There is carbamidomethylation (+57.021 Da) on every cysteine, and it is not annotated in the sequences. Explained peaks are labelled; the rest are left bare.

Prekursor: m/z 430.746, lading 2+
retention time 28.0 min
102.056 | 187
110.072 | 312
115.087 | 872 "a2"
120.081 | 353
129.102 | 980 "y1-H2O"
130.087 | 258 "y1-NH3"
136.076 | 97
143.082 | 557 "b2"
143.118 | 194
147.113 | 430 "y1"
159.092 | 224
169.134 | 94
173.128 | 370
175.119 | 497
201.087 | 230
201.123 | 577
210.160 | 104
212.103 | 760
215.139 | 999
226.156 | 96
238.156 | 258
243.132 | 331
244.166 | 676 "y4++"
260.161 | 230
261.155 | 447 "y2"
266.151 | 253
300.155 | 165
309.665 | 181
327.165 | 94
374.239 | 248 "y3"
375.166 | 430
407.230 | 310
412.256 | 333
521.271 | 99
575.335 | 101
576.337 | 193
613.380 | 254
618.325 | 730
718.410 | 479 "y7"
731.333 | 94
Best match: AAGSSLLNK, 99%
Modified residues: none
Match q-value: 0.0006
Precursor neutral mass: 859.477 Da

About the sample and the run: The sample was obtained from Homo sapiens. The sample: run type: fraction series; material: kidney cortex biopsy, pooled; fraction: gel slice 13. Protease used: trypsin. Instrument: Q Exactive HF.